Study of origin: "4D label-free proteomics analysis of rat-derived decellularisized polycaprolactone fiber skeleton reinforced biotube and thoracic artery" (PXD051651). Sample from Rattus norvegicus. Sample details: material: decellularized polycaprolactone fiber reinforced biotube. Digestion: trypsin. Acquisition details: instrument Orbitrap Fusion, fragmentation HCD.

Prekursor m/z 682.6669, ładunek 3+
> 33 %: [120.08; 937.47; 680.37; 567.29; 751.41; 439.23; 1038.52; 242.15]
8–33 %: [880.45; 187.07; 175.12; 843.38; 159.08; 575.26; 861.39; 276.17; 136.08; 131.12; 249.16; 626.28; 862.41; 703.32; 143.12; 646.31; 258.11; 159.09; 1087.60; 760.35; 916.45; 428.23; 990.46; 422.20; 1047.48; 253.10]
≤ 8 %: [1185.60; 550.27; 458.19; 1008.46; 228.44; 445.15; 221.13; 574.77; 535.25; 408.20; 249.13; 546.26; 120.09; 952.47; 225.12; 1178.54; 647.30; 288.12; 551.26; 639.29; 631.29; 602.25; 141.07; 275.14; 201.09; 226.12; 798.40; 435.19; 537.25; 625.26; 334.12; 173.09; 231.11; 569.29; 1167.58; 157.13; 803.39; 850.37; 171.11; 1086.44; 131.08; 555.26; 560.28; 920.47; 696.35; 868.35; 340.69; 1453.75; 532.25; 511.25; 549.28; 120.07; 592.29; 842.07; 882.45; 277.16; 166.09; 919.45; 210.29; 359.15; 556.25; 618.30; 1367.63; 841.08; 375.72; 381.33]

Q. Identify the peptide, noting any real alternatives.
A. LQWM(+15.99)AGGTFTGEALQYTR
Assignment confidence: fairly high, 90%

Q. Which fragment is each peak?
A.
ion	m/z
immonium F	120.08
GT-28 internal	131.08
immonium Y	136.08
GT-18 internal	141.07
GT internal	159.08
immonium W	159.09
EA-28 internal	173.09
y_1	175.12
GE internal	187.07
EA internal	201.09
b_2-17	225.12
b_2	242.15
GEA internal	258.11
y_4-18^2	275.14
y_2	276.17
TGE internal	288.12
WM(+15.99) internal	334.12
y_5^2	340.69
TGEA internal	359.15
y_3-17	422.20
b_3	428.23
y_3	439.23
y_9-17^2	511.25
y_4-18	549.28
y_4	567.29
b_4	575.26
b_5	646.31
y_5	680.37
b_7-64	696.35
b_6	703.32
y_6	751.41
b_7	760.35
b_8-18	843.38
b_8	861.39
y_7	880.45
y_8-18	919.45
y_8	937.47
b_9-18	990.46
b_9	1008.46
y_9	1038.52
y_10-18	1167.58
y_10	1185.60

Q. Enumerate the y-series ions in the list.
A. y1, y2, y3, y4, y5, y6, y7, y8, y9 and y10.

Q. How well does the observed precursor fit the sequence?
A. The calculated m/z is 682.6632, so the error is +5.5 ppm.

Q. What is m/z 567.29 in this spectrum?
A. At m/z 567.29: y_4, corresponding to the last 4 residues (QYTR), charge 1+.

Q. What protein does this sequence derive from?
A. Collagen alpha-1(VI) chain (Col6a1, D3ZUL3), residues 702 to 719 (shared; other genes: 1).